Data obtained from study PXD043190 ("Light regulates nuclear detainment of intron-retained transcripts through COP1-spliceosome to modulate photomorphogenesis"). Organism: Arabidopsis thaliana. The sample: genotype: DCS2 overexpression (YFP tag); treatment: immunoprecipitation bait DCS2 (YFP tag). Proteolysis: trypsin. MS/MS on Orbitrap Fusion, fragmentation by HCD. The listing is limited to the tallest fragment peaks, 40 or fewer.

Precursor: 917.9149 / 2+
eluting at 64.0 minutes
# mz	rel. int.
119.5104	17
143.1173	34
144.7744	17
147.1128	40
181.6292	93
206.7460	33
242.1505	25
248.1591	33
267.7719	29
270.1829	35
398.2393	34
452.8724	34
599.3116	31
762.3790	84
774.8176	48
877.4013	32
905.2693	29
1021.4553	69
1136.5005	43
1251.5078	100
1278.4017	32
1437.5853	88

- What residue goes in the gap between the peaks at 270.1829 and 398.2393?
  Between the peaks lies a gap of 128.0564, matching glutamine (Q), for which the residue mass is 128.0586.

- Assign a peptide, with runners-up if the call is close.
  #1 VGIQWDDGSDYHDVTK [secure]

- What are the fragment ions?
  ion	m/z
y1	147.11
internal IQ	242.15
y2	248.16
b3	270.18
b4	398.24
y5	599.31
y6	762.38
y13-NH3^2	774.82
y7	877.40
y9	1021.46
y11	1251.51
y12	1437.59

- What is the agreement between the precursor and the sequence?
  Error -0.9 ppm vs. calculated m/z 917.9158.

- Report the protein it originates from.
  Jacalin-related lectin 11 (JAL11, Q5XF82), residues 12 to 27; number of other genes with the same peptide: 3.

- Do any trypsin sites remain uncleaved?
  No site was missed.

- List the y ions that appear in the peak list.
  y1, y2, y5, y6, y7, y9, y11 and y12.